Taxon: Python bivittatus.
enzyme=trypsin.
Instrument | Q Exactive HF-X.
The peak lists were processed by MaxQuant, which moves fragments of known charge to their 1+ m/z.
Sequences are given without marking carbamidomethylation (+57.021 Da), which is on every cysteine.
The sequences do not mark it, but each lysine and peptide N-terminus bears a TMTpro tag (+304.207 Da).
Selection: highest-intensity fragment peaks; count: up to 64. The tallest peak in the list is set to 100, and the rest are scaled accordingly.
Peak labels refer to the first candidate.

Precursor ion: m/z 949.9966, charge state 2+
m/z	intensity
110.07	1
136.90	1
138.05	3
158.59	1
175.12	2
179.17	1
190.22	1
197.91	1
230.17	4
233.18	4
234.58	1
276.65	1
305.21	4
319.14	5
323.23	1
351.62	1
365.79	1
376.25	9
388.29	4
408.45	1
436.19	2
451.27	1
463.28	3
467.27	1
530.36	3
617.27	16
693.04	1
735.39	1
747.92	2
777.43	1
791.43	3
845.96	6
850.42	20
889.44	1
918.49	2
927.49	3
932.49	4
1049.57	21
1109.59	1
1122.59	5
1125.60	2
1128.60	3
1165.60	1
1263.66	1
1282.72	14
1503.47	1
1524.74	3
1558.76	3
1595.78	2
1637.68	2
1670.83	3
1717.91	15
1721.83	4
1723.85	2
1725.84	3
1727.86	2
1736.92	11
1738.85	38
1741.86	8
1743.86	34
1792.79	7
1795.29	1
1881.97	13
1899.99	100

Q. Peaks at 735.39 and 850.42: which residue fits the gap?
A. Delta = 115.03; match: aspartate (D) (residue mass 115.03).

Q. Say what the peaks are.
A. y7 (1049.57), b6 (850.42), y6 (617.27), b12 (1717.91), b7 (1282.72), b1 (376.25), y2 (319.14), whole tag (305.21), b2 (463.28), internal PGGSH (436.19), b5 (735.39), imm. H (110.07)

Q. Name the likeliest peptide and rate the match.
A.
  ASGTNDKPGGSHY, confident, 99%